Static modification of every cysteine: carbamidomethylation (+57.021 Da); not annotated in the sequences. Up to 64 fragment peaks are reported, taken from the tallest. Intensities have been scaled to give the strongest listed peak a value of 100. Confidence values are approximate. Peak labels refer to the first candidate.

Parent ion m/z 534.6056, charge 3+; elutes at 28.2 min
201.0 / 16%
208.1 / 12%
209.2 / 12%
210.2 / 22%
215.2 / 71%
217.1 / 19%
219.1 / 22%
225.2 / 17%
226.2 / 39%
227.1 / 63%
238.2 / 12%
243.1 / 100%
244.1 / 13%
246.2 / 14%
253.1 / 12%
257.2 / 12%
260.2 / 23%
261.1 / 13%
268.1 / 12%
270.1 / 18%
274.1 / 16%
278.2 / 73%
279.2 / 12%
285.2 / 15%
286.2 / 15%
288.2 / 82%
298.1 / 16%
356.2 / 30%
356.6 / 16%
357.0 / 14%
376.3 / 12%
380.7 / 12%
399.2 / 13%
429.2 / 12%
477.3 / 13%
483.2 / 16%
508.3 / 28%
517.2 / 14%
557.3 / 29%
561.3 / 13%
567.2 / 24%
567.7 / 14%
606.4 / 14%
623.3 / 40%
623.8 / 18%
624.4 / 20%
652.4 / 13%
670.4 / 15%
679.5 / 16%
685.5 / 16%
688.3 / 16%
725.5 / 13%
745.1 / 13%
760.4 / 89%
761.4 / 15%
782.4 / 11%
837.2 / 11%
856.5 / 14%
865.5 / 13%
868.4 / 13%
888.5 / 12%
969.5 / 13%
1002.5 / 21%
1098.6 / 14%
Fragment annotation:
227.1  b2
260.2  y2-H2O
278.2  y2
356.2  b3
380.7  y6 2+
508.3  y4
623.3  y5
623.8  y10 2+
688.3  y11 2+
745.1  y12 2+
760.4  y6
761.4  y6 iso1
888.5  y7
1002.5  y8
Call: LLELMNKHDTEMK - 99%
Modified residues: none
Chemical formula: C68H116N18O22S2
Calculated mass: 1600.7953 Da
Precursor mass error: -0.2 ppm
Backbone bonds with an ion: 9 of 12
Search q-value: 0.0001
Taxon: Homo sapiens
Residues whose order the peaks leave open: L4-M5, T10-E11, M12-K13

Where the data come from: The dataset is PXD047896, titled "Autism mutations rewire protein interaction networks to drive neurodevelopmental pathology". Species of origin: Homo sapiens. Proteins were digested with trypsin. Tandem mass spectra were obtained by HCD. Fragment masses are of low resolution, good to about 0.5 m/z.